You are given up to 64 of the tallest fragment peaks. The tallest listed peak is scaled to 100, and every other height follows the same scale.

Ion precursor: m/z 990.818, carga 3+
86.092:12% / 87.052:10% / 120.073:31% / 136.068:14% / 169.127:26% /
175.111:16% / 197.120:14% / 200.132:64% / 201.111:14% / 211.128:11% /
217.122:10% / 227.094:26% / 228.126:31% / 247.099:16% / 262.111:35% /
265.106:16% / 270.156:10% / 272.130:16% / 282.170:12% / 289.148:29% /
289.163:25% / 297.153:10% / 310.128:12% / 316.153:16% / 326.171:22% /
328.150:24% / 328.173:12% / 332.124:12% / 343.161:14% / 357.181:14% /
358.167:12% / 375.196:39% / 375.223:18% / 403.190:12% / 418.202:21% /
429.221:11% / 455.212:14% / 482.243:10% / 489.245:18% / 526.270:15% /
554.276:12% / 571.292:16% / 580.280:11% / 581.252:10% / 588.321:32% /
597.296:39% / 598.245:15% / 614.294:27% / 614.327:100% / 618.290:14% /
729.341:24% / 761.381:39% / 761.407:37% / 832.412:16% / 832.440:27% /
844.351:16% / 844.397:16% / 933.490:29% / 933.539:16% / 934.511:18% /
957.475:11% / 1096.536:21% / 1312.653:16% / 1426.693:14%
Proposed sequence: NLFNVPETSSNLDINSEYTAFPVENR
Posterior probability: 90%
Molecular formula: C130H196N34O46
Bond coverage: 10 of 25
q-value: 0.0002
Protein match: Global transcriptional regulator CodY (codY, P39779)
Location: 78-103
Peaks accounted for: [(289.163, "y2"), (418.202, "y3"), (614.327, "y5"), (761.381, "y6"), (832.440, "y7"), (933.490, "y8"), (1096.536, "y9"), (375.196, "b3"), (489.245, "b4"), (588.321, "b5"), (272.130, "y2-NH3"), (597.296, "y5-NH3"), (571.292, "b5-NH3"), (326.171, "internal VPE"), (328.150, "internal PET"), (343.161, "internal NLD")]

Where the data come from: Sample from Bacillus subtilis. The sample: extract: phosphopeptide enrichment. Digestion enzyme: trypsin. The instrument used was TripleTOF 5600.